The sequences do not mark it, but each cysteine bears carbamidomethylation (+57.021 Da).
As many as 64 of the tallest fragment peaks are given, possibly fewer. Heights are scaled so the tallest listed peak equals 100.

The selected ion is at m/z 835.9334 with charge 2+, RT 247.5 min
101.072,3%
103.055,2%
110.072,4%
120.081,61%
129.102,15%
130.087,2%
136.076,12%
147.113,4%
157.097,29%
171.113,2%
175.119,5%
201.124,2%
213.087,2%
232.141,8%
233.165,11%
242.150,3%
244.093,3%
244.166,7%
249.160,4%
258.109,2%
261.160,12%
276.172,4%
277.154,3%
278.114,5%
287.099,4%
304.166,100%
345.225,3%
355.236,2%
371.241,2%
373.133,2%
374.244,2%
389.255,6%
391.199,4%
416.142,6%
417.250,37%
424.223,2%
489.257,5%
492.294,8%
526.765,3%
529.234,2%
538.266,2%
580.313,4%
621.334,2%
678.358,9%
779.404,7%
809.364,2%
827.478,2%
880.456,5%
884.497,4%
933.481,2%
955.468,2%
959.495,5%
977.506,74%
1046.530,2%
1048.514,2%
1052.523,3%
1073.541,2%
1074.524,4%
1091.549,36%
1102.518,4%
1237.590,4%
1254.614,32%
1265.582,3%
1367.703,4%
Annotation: 304.166: b2, 977.506: y9, 120.081: imm F, 417.250: b3, 1091.549: y10, 1254.614: y11, 157.097: b1, 129.102: a1, 261.160: int FI, 136.076: imm Y, 233.165: int FI-CO, 678.358: y6, 232.141: y2, 492.294: y4, 779.404: y7, 389.255: a3, 489.257: y9²⁺, 880.456: y8, 175.119: y1, 278.114: int YN, 959.495: y9-H2O, 580.313: b4, 249.160: int IY-CO, 391.199: int IYN, 1367.703: y12, 1074.524: y10-NH3, 1237.590: y11-NH3, 276.172: a2, 345.225: y3, 277.154: int IY, 1073.541: y10-H2O, 538.266: int FIYN, 621.334: y5, 424.223: int FIY, 171.113: int LG
Possible peptides:
1. [+43.0058]-LFIYNPTTGEFLGR, 0.99
PTMs: carbamylation on the N-terminus | Theoretical neutral mass: 1669.8464 Da | Error: +3.5 ppm | Species: Homo sapiens | Measured neutral mass: 1669.852 Da | Order taken from the database: none

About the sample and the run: Taxonomy: Homo sapiens. The sample: material: cell line; strain: SNU119. Digest: trypsin. Fragmentation = HCD.